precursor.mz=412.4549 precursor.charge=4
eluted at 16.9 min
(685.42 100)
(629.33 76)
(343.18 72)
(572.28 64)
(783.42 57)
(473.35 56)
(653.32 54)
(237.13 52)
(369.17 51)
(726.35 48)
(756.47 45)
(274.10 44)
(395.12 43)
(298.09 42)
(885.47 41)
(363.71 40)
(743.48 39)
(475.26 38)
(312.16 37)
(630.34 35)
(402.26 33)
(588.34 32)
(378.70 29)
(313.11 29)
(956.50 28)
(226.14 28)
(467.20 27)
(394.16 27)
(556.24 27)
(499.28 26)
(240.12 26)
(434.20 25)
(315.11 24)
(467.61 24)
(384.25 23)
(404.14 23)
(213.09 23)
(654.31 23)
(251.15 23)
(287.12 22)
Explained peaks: y2 = 312.16, y3 = 475.26, y4 = 572.28, y4++ = 287.12, y5 = 629.33, y6 = 726.35, y6++ = 363.71, y7 = 783.42, y13++ = 653.32, b4 = 343.18, b5 = 499.28, b6 = 556.24, b9++ = 384.25, a4 or y5++ = 315.11, y5 isotope = 630.34
Putative peptide: GGPMRGGPGPGPGPYHR
Certainty: 99%
Competing matches: none found
Modifications: none; Precursor error: +0.6 ppm; Share of listed intensity explained: 41%; Cleavages seen: 10 of 16; Protein: Serine/threonine-protein phosphatase 1 regulatory subunit 10 (PPP1R10, Q96QC0); Taxon: Homo sapiens; Observed mass: 1645.790 Da; Order not fixed by the main ion series: G1-M4, G7-G9, H16-R17

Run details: The biological source of the sample is Homo sapiens. Streptavidin-agarose affinity purification of biotinylated proteins from one 15 cm dish; on-bead tryptic digestion; LC-MS/MS on LTQ Orbitrap with 45 or 60 min gradients; MaxQuant analysis. Sample conditions: strain: HEK293A; material: cells; genotype: co-transfected NTD-RRP1B and CTD-PP1g split TurboID; treatment: biotin labeling; time: 4 h biotin labeling; extract: streptavidin affinity purification, on-bead digestion. Digestion of the proteins employed trypsin. The measurements used LTQ Orbitrap as the mass spectrometer and HCD for fragmentation. Fragments were measured at unit resolution, so match them within 0.5 m/z.